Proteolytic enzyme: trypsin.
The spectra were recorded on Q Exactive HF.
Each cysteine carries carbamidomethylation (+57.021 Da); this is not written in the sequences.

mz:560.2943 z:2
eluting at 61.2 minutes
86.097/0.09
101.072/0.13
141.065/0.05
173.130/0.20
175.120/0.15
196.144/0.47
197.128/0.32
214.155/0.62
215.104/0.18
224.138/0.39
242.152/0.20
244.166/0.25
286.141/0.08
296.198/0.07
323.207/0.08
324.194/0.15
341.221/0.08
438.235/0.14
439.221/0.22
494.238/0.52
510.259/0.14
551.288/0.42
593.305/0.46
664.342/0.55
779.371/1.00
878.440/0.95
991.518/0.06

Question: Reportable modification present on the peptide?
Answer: None to report.

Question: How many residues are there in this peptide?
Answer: Its length is 10 residues.

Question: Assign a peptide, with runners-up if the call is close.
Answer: QLVDAVTSMR
Reliability: 99%

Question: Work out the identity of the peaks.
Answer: 86.097 imm. L/I, 101.072 a1, 175.120 y1, 214.155 a2, 215.104 VD internal, 224.138 b2-H2O, 242.152 b2, 286.141 VDA internal, 323.207 b3-H2O, 324.194 b3-NH3, 341.221 b3, 438.235 b4-H2O, 439.221 b4-NH3, 494.238 y4, 510.259 b5-NH3, 551.288 parent-H2O++, 593.305 y5, 664.342 y6, 779.371 y7, 878.440 y8, 991.518 y9